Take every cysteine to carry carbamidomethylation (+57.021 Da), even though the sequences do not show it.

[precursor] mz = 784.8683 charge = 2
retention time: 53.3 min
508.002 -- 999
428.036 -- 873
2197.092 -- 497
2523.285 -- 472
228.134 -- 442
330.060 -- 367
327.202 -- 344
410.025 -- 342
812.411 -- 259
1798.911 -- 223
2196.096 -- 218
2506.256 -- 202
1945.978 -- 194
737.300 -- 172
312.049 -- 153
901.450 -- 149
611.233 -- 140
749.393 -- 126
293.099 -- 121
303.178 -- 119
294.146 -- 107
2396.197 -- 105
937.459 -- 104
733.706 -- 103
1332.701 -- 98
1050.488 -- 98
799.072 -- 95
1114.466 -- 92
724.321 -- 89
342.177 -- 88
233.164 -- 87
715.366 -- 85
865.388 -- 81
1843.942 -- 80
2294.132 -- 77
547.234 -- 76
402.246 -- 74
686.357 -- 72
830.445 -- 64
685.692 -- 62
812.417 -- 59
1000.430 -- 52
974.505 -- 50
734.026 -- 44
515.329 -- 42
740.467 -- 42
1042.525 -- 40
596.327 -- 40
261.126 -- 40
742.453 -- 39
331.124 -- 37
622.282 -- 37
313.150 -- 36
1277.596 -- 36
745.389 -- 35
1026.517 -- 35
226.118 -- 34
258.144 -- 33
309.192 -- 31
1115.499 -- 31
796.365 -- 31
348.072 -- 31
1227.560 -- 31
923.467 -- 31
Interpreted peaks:
b2	228.134
y2	294.146
b3	342.177
y5-64	547.234
y5	611.233
y6	724.321
y8	1000.430
y9	1114.466
y10	1227.560
y11-64	1277.596
Interpretation: NLNLNFELSDDM[Oxidation]K
Probability: 0.90
Alternatives: none close
Modifications: oxidation on M12 | Formula: C66H105N17O25S | Monoisotopic mass: 1567.7188 Da | Intensity explained: 13% | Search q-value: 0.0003

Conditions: The digesting enzyme was trypsin.